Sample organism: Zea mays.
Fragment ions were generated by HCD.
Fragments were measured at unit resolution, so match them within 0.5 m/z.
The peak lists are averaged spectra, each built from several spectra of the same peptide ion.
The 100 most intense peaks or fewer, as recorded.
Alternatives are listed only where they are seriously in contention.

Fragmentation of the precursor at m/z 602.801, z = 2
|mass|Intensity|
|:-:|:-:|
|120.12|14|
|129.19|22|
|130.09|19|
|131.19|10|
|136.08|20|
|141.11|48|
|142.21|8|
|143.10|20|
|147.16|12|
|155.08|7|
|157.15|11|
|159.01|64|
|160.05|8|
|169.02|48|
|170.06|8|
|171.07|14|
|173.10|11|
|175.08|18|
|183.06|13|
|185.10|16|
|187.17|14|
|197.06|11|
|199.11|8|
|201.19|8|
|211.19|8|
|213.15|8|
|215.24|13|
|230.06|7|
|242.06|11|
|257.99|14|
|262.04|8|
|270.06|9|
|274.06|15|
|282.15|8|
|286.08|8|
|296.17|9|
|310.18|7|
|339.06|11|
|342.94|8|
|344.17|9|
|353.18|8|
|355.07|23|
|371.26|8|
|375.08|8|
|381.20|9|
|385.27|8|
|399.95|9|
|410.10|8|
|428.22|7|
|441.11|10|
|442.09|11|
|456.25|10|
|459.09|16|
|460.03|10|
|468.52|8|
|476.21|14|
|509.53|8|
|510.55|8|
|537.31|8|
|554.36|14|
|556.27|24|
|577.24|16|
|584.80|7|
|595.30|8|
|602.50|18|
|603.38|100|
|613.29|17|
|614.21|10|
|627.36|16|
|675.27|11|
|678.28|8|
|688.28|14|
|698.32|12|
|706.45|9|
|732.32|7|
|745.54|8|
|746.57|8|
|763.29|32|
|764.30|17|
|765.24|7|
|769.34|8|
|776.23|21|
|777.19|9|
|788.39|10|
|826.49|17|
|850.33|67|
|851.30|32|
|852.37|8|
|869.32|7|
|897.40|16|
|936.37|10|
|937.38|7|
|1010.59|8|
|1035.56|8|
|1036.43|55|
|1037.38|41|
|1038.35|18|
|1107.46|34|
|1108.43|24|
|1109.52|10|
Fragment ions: a2 = 141.11, imm. W = 159.01, b2 = 169.02, y1 = 175.08, y2 = 262.04, b3 = 355.07, y3 = 375.08, b4 = 442.09, y4 = 476.21, y10++ = 554.36, y5 = 577.24, y6-H2O = 688.28, y7 = 763.29, y7 isotope = 764.30, y8 = 850.33, y8 isotope = 851.30, y9 = 1036.43, y9 isotope = 1037.38, y10 = 1107.46, y10 isotope = 1108.43
Sequences that fit:
  PAWSGETTLSR	very high
Molecular formula: C52H81N15O18
Bonds covered: 9 of 10